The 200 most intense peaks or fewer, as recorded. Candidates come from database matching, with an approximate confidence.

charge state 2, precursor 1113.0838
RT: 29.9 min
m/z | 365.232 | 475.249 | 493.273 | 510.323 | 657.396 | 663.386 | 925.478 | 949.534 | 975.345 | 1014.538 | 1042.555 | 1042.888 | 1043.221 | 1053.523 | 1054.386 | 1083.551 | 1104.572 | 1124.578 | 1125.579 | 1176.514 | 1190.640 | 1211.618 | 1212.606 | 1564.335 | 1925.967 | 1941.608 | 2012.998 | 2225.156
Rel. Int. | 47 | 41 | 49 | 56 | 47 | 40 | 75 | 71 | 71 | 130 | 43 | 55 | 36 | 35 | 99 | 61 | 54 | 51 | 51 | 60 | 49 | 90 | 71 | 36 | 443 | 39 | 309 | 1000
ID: VISPIFDELSAQFDGIQFAK (confidence 99%)
Modified residues: none; Formula: C104H157N23O31; Theoretical neutral mass: 2224.1416 Da; Explained intensity: 78%; Bond coverage: 10 of 19; Neutral mass: 2224.153 Da; Order not shown by the fragments: V1-I2, P4-I5, D7-L9, F13-D14, G15-I16, Q17-K20
Fragment annotation: 2225.16 (precursor+), 1925.97 (y17+), 2013.00 (y18+), 1014.54 (b9+), 1211.62 (y11+), 925.48 (y8+), 1083.55 (b10-H2O+), 510.32 (b5+), 1104.57 (precursor-NH3++), 1125.58 (y10+ isotope), 1124.58 (y10+), 493.27 (y4+), 657.40 (b6+), 663.39 (y6+), 1053.52 (y9+)

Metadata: Source species: Pythium sp. PV So7. Experimental condition: strain: Pi-S; material: cell-free culture filtrate; medium: Sabouraud dextrose broth; time: 7 days; treatment: 25 °C (ambient temperature). The peptides come from proteins digested with trypsin. Instrument = Bruker Daltonics micrOTOF series.